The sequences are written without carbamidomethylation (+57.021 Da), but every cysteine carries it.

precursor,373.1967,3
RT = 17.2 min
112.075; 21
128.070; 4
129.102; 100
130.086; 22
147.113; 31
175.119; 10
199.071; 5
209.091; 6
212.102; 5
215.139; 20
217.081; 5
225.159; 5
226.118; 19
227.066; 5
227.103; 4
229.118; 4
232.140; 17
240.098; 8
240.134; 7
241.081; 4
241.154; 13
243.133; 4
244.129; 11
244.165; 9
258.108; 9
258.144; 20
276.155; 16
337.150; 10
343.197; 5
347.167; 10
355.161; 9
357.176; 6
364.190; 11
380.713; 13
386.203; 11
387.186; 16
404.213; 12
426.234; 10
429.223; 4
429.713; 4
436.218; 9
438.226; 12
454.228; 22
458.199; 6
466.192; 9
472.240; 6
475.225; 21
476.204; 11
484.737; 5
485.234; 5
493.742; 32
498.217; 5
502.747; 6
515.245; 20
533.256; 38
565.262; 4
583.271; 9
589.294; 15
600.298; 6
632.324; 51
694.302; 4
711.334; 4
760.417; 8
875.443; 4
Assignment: LEDKVEQEK - 99%
Mods: none | Formula: C47H80N12O19 | Monoisotopic mass: 1116.5663 Da | Precursor error: +1.8 ppm | Explained intensity: 61% | Protein match: GTPase IMAP family member 4 (GIMAP4, Q9NUV9) | Organism: Homo sapiens | Neutral mass: 1116.568 Da
Labelled peaks: {"147.113": "y1+", "276.155": "y2+", "404.213": "y3+", "533.256": "y4+", "632.324": "y5+", "760.417": "y6+", "380.713": "y6++", "875.443": "y7+", "438.226": "y7++", "502.747": "y8++", "243.133": "b2+", "129.102": "y1-H2O+", "130.086": "y1-NH3+", "258.144": "y2-H2O+", "386.203": "y3-H2O+", "387.186": "y3-NH3+", "515.245": "y4-H2O+", "429.223": "y7-H2O++", "429.713": "y7-NH3++", "493.742": "y8-H2O++", "215.139": "a2+", "229.118": "VE internal", "240.098": "EQ-H2O internal", "244.129": "DK internal", "258.108": "EQ internal", "343.197": "DKV internal", "357.176": "VEQ internal", "472.240": "EDKV internal"}

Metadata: The sample derives from Homo sapiens. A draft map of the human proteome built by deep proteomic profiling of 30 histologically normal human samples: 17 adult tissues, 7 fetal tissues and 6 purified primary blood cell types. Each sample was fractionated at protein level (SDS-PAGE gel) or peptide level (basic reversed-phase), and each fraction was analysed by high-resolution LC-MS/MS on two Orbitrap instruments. Digest: trypsin. For these spectra the fragmentation method was HCD.